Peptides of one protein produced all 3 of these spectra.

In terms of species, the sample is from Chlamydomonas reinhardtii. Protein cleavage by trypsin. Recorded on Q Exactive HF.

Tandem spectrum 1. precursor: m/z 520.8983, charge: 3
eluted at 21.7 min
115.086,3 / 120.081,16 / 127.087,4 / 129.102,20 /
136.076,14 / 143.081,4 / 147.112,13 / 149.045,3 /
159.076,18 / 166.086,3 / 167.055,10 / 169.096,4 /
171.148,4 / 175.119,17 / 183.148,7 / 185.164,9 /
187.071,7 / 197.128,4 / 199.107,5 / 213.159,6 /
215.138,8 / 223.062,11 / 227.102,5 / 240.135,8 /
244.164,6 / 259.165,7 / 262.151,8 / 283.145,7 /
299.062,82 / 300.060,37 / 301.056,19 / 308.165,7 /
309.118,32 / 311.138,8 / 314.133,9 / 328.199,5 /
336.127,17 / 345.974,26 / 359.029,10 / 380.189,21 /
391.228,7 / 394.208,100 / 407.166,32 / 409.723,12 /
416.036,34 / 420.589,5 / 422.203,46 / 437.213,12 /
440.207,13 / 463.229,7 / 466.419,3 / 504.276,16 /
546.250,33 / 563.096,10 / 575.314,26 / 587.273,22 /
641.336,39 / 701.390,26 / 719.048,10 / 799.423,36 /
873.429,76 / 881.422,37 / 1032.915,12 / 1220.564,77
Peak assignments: y1 +R at 175.12 | y2 +S at 262.15 | y4 +LE at 504.28 | y5 +H at 641.34 | y7 +TM at 873.43 | y7(2+) at 437.21 | y9(2+) +SM at 546.25 | b2 +DA at 187.07 | a2 at 159.08 | internal PES at 314.13 | internal HLE at 380.19
Best candidate: DAGPESMTMHLESR
ID confidence: 99%

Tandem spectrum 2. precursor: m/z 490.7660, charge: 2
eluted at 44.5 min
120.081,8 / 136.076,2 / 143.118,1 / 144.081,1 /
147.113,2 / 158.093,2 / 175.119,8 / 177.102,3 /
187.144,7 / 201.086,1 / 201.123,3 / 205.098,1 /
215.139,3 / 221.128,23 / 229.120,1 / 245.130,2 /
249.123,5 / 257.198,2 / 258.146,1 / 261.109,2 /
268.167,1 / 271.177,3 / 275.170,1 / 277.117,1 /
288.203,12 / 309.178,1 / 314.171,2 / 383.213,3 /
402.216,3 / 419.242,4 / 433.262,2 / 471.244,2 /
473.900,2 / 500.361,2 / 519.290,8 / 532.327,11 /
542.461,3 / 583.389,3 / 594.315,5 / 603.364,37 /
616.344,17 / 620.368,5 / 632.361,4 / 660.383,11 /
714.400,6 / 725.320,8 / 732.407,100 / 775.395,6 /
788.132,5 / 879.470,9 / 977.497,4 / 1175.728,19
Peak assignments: y1 +R at 175.12 | y2 +L at 288.20 | y3 +M at 419.24 | y4 +I at 532.33 | y5 +A at 603.36 | y6 +E at 732.41 | y7 +F at 879.47 | b2 +TF at 249.12 | y1-NH3 at 158.09 | y2-NH3 at 271.18 | y3-NH3 at 402.22 | y6-H2O at 714.40 | a2 at 221.13 | internal EA at 201.09 | internal IM at 245.13 | internal FE at 277.12 | internal EAI at 314.17 | Imm-F at 120.08
Best candidate: TFEAIMLR
ID confidence: 99%

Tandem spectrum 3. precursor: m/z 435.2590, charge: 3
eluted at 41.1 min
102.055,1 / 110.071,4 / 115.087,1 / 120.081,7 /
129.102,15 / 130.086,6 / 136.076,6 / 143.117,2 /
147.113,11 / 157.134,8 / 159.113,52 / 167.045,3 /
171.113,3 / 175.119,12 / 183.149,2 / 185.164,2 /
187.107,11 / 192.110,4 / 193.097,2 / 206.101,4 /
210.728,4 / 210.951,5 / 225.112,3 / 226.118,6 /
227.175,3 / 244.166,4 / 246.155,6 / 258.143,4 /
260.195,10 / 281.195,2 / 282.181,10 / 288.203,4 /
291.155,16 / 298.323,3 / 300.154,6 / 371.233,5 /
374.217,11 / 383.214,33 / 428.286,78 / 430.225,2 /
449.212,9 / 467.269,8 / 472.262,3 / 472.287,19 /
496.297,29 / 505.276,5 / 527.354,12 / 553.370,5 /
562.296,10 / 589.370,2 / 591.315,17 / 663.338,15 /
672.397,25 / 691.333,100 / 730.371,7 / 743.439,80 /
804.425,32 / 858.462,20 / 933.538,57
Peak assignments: y1 +K at 147.11 | y2 +L at 260.20 | y4 +PA at 428.29 | y5 +V at 527.35 | y8 +DKY at 933.54 | y8(2+) at 467.27 | b2 +SV at 187.11 | b3 +A at 258.14 | y1-H2O at 129.10 | y1-NH3 at 130.09 | b8-H2O at 858.46 | a2 at 159.11 | internal PAL at 282.18 | internal ALD at 300.15 | Imm-Y at 136.08
Best candidate: SVALDKYVPALK
ID confidence: 99%

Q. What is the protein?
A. Eukaryotic translation initiation factor 3 subunit A (CHLRE_13g564250v5, A0A2K3CZ51).

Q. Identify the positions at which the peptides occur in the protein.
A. TFEAIMLR (53-60), DAGPESMTMHLESR (224-237), SVALDKYVPALK (447-458).

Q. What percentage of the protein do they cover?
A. 34 of 1033 residues, which is 3%.